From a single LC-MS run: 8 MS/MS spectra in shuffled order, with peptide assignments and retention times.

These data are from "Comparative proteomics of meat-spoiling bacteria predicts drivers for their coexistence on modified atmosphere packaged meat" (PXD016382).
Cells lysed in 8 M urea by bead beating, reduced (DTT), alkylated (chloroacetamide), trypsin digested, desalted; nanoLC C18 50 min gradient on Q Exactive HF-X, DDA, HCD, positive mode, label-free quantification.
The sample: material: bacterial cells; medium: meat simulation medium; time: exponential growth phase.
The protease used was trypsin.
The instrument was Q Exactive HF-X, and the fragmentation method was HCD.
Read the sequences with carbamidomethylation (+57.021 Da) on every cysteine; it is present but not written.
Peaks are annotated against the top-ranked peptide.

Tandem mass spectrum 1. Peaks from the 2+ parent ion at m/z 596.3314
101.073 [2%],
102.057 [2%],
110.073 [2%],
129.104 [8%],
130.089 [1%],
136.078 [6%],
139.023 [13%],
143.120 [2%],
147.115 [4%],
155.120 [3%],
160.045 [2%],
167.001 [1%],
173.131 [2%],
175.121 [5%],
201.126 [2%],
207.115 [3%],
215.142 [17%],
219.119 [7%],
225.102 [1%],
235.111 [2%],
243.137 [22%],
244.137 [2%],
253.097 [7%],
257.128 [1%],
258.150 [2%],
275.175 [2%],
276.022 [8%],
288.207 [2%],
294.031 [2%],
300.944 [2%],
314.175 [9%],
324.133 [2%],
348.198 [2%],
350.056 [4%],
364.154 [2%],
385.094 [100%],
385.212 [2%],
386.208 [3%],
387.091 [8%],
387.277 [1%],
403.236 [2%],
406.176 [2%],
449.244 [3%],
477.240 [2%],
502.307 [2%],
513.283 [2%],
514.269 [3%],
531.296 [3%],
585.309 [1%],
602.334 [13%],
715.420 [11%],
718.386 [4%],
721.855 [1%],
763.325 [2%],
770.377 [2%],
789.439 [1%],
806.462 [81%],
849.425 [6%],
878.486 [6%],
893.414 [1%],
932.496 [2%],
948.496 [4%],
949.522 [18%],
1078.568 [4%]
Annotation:
y1 +K	147.115
y2 +Q	275.175
y3 +Q	403.236
y4 +Q	531.296
y5 +A	602.334
y6 +L	715.420
y7 +Y	878.486
y8 +A	949.522
y9 +E	1078.568
b2 +IE	243.137
b3 +A	314.175
b4 +Y	477.240
y1-H2O	129.104
y1-NH3	130.089
y2-NH3	258.150
y3-NH3	386.208
y4-H2O	513.283
y4-NH3	514.269
y5-NH3	585.309
y8-NH3	932.496
a2	215.142
a4	449.244
internal AYL	348.198
internal EAY	364.154
imm(Q)	101.073
imm(E)	102.057
imm(Y)	136.078
Best hit: IEAYLAQQQK 0.99
RT (min): 34.9

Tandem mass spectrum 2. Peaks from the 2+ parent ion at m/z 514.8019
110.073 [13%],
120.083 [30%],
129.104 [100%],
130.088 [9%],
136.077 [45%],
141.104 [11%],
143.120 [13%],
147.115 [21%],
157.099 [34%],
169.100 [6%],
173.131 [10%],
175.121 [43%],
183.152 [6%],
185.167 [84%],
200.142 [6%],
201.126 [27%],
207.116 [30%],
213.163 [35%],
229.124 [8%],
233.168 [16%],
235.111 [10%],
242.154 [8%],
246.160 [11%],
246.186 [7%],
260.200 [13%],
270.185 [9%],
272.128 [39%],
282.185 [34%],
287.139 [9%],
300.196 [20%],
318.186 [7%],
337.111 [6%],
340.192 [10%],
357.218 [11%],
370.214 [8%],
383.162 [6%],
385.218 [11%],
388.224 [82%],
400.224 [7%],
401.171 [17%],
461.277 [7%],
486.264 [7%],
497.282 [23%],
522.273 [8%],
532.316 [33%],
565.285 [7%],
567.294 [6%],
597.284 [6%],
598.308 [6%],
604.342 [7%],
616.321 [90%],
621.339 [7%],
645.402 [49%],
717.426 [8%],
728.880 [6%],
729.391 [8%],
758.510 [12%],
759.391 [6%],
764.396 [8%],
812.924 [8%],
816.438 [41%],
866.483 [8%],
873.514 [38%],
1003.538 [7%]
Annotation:
y1 +K	147.115
y4 +PSG	388.224
y6 +PM	616.321
y8 +SI	816.438
b2 +IV	213.163
b3 +S	300.196
y1-H2O	129.104
y1-NH3	130.088
y4-H2O	370.214
y6-H2O	598.308
b3-H2O	282.185
a2	185.167
Best hit: IVSIPMPSGK 0.99
Probable co-eluting peptide: GVDILANTVK, 2+, precursor 515.31. Ions: b2 157.099, y2 246.186, b3 272.128, y4 461.277, y5 532.316, y6 645.402, y8 873.514
RT (min): 45.1

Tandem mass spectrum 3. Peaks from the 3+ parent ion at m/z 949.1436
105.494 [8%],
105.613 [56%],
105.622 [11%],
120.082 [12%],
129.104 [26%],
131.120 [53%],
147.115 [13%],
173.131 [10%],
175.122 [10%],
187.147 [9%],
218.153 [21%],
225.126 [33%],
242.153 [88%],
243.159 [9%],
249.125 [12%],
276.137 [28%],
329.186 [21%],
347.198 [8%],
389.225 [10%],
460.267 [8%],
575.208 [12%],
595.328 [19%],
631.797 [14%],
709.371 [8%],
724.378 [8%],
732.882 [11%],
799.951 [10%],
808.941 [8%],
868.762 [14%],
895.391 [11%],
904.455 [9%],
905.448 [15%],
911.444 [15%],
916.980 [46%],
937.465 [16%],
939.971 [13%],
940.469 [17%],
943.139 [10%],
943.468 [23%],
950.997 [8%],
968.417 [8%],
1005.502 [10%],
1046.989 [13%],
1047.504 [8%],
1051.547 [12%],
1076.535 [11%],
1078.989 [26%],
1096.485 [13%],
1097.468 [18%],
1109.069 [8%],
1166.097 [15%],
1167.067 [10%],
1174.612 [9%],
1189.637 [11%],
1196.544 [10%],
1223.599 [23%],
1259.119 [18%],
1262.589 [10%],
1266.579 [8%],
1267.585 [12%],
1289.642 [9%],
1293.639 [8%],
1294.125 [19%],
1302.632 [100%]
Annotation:
y1 +K	147.115
y2 +A	218.153
y3 +E	347.198
y10	1174.612
y11 +D	1289.642
y12^2+ +K	709.371
y14^2+ +AK	808.941
y18^2+	1051.547
y19^2+ +D	1109.069
y21^2+ +DN	1223.599
y22^2+ +A	1259.119
y23^2+ +S	1302.632
y23^3+	868.762
y24^3+ +Q	911.444
b2 +LQ	242.153
b3 +S	329.186
y1-H2O	129.104
y23-H2O^2+	1293.639
y23-NH3^2+	1294.125
b2-NH3	225.126
parent-H2O^3+	943.139
parent-NH3^3+	943.468
Best hit: LQSADNDNLEEAKKDQEELTNLEAK 0.99
RT (min): 43.7

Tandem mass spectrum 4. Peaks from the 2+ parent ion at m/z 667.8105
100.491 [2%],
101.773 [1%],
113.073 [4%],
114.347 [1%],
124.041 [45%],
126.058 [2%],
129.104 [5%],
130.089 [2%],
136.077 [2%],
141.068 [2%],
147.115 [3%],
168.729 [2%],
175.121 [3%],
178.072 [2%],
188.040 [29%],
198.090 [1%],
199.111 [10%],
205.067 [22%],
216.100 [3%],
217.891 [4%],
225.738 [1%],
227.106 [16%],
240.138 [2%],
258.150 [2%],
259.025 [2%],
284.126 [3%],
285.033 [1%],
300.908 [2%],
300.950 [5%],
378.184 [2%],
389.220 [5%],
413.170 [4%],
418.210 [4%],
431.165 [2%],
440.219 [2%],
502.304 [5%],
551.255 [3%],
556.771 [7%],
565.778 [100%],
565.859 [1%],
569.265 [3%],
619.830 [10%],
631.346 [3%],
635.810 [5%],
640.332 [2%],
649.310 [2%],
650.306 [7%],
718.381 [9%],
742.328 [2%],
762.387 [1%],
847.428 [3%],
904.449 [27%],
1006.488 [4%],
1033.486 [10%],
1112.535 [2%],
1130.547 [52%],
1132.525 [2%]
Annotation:
y1 +K	147.115
y4 +GGQ	389.220
y5 +L	502.304
y6 +E	631.346
y7 +S	718.381
y8 +E	847.428
y9 +G	904.449
y10 +E	1033.486
y11 +P	1130.547
y11^2+	565.778
b2 +GM(+15.99)	205.067
b4 +PE	431.165
y1-H2O	129.104
y1-NH3	130.089
y2-NH3	258.150
y11-H2O	1112.535
y11-H2O^2+	556.771
b2-CH4SO	141.068
parent-CH4SO^2+	635.810
internal PE-CO	199.111
internal PE	227.106
internal PEG	284.126
internal PEGE	413.170
Best hit: GM(+15.99)PEGESELGGQK 0.99
RT (min): 27.4

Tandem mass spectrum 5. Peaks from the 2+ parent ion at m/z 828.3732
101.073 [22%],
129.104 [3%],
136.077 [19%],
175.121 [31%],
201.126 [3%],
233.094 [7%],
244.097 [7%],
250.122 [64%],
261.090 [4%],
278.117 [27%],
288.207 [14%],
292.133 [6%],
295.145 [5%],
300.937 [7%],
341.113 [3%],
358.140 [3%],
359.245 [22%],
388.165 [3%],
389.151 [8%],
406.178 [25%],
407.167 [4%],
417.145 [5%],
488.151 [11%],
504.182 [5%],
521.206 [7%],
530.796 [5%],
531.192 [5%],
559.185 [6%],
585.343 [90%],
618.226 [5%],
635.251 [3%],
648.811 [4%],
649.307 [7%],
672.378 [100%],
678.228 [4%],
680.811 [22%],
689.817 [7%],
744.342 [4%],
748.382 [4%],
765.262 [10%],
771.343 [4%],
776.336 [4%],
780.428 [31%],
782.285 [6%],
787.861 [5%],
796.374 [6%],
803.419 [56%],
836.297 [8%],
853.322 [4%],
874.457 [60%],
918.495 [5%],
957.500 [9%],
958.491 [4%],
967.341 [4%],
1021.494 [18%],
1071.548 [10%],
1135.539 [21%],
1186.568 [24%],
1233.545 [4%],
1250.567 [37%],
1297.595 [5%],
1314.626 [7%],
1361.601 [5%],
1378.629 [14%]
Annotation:
y1 +R	175.121
y2 +I	288.207
y3 +A	359.245
y5 +PE	585.343
y6 +S	672.378
y7 +M	803.419
y8 +A	874.457
y9 +M(+15.99)	1021.494
y10 +N	1135.539
y11 +D	1250.567
y12 +Q	1378.629
y12^2+	689.817
y13^2+ +Y	771.343
b2 +NY	278.117
b3 +Q	406.178
b4 +D	521.206
b5 +N	635.251
b6 +M(+15.99)	782.285
b7 +A	853.322
y9-CH4SO	957.500
y11-CH4SO	1186.568
y11-NH3	1233.545
y12-CH4SO	1314.626
y12-NH3	1361.601
y12-H2O^2+	680.811
b2-NH3	261.090
b3-H2O	388.165
b3-NH3	389.151
b4-NH3	504.182
b5-NH3	618.226
b6-NH3	765.262
b7-NH3	836.297
b8-NH3	967.341
a2	250.122
parent-CH4SO^2+	796.374
internal QD	244.097
internal YQ	292.133
internal QDN	358.140
imm(Q)	101.073
imm(Y)	136.077
Best hit: NYQDNM(+15.99)AMSPEAIR 0.99
RT (min): 38.0

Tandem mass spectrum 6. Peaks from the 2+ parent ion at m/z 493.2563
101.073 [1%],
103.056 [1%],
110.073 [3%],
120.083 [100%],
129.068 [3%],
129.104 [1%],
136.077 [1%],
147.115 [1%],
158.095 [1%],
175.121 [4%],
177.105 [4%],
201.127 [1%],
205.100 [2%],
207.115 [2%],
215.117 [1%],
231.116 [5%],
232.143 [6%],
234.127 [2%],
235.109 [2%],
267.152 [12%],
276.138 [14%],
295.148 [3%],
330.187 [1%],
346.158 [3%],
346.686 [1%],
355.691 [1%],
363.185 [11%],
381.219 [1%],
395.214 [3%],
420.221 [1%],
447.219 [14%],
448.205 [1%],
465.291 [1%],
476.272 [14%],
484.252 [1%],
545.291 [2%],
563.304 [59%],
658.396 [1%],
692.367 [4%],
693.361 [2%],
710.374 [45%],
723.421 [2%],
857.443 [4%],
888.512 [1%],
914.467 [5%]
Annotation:
y1 +R	175.121
y2 +G	232.143
y3 +M	363.185
y4 +L	476.272
y5 +S	563.304
y6 +F	710.374
y6^2+	355.691
y7 +F	857.443
y8 +G	914.467
b2 +AG	129.068
b3 +F	276.138
y1-NH3	158.095
y2-NH3	215.117
y3-NH3	346.158
y5-H2O	545.291
y6-H2O	692.367
y6-H2O^2+	346.686
y7-H2O^2+	420.221
a2	101.073
parent-H2O^2+	484.252
internal GF-CO	177.105
internal SL	201.127
internal GF	205.100
internal FS-CO	207.115
internal FS	235.109
internal FF-CO	267.152
internal FF	295.148
imm(F)	120.083
Best hit: AGFFSLMGR 0.99
RT (min): 56.7

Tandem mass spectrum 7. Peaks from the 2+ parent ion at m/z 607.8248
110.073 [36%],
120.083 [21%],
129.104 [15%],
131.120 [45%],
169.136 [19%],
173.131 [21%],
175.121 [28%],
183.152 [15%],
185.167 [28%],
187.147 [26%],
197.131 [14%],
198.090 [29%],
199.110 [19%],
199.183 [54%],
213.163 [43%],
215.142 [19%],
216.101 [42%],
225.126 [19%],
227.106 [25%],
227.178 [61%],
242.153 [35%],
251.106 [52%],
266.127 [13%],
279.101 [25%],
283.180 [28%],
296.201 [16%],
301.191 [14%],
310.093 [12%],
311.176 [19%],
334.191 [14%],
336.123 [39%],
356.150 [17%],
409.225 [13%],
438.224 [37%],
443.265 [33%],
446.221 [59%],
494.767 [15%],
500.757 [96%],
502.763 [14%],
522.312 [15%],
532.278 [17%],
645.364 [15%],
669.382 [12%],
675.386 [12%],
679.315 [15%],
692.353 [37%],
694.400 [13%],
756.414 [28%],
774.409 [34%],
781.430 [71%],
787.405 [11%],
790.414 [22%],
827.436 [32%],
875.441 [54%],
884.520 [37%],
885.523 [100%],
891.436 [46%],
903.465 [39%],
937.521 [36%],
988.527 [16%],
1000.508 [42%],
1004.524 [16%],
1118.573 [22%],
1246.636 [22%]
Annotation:
y1 +R	175.121
y4 +IED	532.278
y5 +L	645.364
y6 +E	774.409
y8 +PE	1000.508
y8^2+	500.757
b2 +LT	215.142
b2-H2O	197.131
a2	187.147
Best hit: LTPEELIEDR 0.99
RT (min): 50.9

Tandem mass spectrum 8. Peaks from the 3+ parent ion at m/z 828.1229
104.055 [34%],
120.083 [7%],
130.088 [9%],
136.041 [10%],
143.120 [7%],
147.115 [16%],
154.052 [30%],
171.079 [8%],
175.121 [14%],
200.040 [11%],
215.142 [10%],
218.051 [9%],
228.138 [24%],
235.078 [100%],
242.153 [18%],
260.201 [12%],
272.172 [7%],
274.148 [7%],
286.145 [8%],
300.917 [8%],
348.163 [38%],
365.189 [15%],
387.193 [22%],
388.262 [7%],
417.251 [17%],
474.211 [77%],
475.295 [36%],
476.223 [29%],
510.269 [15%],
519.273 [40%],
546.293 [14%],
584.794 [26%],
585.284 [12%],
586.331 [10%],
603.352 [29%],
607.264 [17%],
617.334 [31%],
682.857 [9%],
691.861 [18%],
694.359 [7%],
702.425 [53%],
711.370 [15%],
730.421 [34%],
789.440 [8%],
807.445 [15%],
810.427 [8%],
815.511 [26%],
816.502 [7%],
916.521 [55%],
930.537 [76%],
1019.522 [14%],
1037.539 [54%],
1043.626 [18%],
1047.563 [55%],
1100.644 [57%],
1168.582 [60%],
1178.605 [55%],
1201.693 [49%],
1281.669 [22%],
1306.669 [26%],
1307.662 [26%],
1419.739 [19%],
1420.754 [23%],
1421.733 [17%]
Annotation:
y1 +K	147.115
y2 +I	260.201
y3 +Q	388.262
y4 +S	475.295
y5 +Q	603.352
y6 +V	702.425
y7 +I	815.511
y8 +D	930.537
y9 +I	1043.626
y10 +G	1100.644
y11 +T	1201.693
b2 +VQ	228.138
b6	694.359
b7 +I	807.445
b9 +TE	1037.539
b9^2+	519.273
b10 +M	1168.582
b10^2+	584.794
b11 +I	1281.669
b12^2+ +T	691.861
y1-NH3	130.088
y5-NH3	586.331
b7-H2O	789.440
b9-H2O	1019.522
b9-H2O^2+	510.269
b12-H2O^2+	682.857
b13-H2O	1421.733
b13-H2O^2+	711.370
internal TI	215.142
internal QI	242.153
internal GID	286.145
internal TGID	387.193
imm(M)	104.055
Best hit: VQVEHTITEMITGIDIVQSQIK 0.99
Probable co-eluting peptide: AM(+15.99)LQM(+15.99)MSVIAELER, 2+, precursor 827.41. Ions: y1 175.121, y3 417.251, y4 546.293, b5 607.264, y5 617.334, y6 730.421, y8 916.521, y9 1047.563
RT (min): 62.5